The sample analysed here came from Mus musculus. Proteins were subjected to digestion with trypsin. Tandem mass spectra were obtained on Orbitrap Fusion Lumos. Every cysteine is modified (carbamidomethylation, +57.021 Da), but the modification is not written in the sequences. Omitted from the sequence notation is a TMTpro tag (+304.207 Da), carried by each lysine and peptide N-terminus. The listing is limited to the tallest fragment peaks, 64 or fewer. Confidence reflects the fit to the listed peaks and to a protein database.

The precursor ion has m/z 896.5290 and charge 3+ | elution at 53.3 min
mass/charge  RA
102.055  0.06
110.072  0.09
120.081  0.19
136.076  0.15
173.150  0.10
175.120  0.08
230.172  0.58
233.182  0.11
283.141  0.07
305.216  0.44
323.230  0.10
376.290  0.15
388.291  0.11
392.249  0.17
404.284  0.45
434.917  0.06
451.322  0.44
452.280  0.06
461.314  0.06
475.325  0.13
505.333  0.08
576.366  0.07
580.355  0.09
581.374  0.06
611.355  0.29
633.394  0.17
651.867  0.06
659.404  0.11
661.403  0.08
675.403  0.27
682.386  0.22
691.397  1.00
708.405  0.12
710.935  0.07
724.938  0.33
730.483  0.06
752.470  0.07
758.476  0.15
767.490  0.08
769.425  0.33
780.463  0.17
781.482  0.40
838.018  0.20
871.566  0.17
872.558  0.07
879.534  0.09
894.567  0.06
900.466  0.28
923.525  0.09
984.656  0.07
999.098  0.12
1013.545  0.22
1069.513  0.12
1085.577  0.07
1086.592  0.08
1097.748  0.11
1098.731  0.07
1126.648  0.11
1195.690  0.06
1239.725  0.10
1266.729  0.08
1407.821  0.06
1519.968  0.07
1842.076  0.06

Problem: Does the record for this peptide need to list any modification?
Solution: No.

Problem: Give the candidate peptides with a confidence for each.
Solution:
1. VATDPKEVLLLMSACK | 99%

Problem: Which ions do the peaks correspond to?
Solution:
* 102.055 = imm. E
* 305.216 = cleaved tag
* 376.290 = a1
* 404.284 = b1
* 451.322 = y1
* 475.325 = b2
* 576.366 = b3
* 611.355 = y2
* 659.404 = int(PKE)
* 675.403 = b7++
* 682.386 = y3
* 691.397 = b4
* 724.938 = b8++
* 758.476 = int(PKEV)
* 769.425 = y4
* 781.482 = b9++
* 838.018 = b10++
* 871.566 = int(PKEVL)
* 894.567 = b11++
* 900.466 = y5
* 999.098 = y12++
* 1013.545 = y6
* 1126.648 = y7
* 1239.725 = y8

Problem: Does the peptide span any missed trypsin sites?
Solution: Missed cleavages: 1; C-terminal to K6.

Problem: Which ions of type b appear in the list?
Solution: b1, b2, b3, b4, b7, b8, b9, b10 and b11.

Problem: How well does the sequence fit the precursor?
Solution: Against the calculated m/z of 896.5267, the error is +2.5 ppm.

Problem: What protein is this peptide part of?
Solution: Synaptoporin (Synpr, Q8BGN8), residues 144 to 159.